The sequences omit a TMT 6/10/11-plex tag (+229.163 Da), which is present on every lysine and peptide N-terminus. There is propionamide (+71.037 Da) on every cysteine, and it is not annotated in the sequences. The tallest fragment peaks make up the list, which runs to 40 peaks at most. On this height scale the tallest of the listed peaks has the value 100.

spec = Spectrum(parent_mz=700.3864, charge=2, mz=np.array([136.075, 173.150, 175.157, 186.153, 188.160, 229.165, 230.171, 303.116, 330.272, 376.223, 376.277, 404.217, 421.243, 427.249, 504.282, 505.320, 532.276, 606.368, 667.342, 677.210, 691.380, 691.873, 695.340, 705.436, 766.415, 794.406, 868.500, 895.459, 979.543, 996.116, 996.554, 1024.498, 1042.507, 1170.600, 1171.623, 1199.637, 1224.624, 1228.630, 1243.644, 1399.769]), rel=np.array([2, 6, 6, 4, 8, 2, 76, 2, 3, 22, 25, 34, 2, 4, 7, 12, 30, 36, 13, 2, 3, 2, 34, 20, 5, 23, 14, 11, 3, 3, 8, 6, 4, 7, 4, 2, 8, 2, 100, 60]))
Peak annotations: y1 = 376.277 | y2 = 505.320 | y3 = 606.368 | y4 = 705.436 | y5 = 868.500 | y6 = 996.554 | b1 = 404.217 | b2 = 532.276 | b3 = 695.340 | b4 = 794.406 | b5 = 895.459 | b6 = 1024.498 | a1 = 376.223 | a2 = 504.282 | a3 = 667.342 | a4 = 766.415 | parent-H2O++ = 691.380 | parent-NH3++ = 691.873 | parent = 1399.769 | imm Y = 136.075 | intact tag = 230.171
Candidates:
1. CQYVTEK - 99%
Chemical formula: C56[13C]8H104N12[15N]2O18S | Precursor error: -0.0 ppm | Neutral mass: 1398.758 Da | Order not shown by the fragments: none

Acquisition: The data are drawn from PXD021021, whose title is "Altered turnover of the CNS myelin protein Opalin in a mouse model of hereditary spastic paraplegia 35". The sample was sourced from Mus musculus. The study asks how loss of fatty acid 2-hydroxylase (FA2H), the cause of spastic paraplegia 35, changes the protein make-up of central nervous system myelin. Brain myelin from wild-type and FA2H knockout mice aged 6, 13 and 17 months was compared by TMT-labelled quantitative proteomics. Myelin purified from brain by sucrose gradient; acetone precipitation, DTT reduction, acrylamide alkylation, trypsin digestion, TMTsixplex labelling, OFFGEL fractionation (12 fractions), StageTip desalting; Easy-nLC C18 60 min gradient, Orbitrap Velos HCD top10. The sample: material: brain myelin; mixed conditions: wild type and FA2H knockout at 6, 13 and 17 months. Digestion of the proteins employed trypsin. Note that the instrument was LTQ Orbitrap Velos. Charge deconvolution was applied to those fragments whose charge was readable.